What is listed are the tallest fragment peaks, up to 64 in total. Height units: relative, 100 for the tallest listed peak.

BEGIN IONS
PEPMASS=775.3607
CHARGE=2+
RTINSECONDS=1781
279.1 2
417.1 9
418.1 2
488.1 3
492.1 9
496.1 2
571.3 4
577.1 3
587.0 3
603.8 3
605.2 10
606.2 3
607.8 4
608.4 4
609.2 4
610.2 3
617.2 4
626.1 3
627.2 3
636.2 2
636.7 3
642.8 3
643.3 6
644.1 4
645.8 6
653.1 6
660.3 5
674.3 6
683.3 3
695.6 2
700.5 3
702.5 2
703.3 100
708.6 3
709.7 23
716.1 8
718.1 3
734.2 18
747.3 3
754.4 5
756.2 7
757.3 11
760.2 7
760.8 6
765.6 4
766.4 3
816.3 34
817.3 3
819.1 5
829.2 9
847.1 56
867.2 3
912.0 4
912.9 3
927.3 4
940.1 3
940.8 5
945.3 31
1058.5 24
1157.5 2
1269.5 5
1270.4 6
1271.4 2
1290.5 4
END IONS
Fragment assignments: 703.3 = y7 | 816.3 = y8 | 945.3 = y9 | 1058.5 = y10 | 1157.5 = y11 | 492.1 = b5 | 605.2 = b6 | 734.2 = b7 | 847.1 = b8 | 716.1 = b7-H2O | 829.2 = b8-H2O | 1290.5 = a13 | 709.7 = y13-H2O++ or y13-NH3++ | 817.3 = y8 M+1
Potential peptides:
#1 GGYDVIELPSGDDGR	99%
PTMs: none
Calculated monoisotopic mass: 1548.7056 Da
Mass error: +0.8 ppm
Explained intensity: 62%
Backbone bonds with an ion: 5 of 14
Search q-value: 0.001
Specificity: one end was not made by the enzyme
Stretches of unproven order: G1-D4, P9-R15

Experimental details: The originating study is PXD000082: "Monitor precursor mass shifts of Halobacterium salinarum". Species in the dataset: Halobacterium salinarum and Homo sapiens. Sample details: strain: NRC-1; material: gas vesicle-depleted cell lysate; medium: complex Halobacterium medium with trace metals (CM+). Digestion protease: trypsin. The measurements used LTQ Orbitrap as the mass spectrometer and CID for fragmentation. Fragment m/z values are accurate only to about 0.5.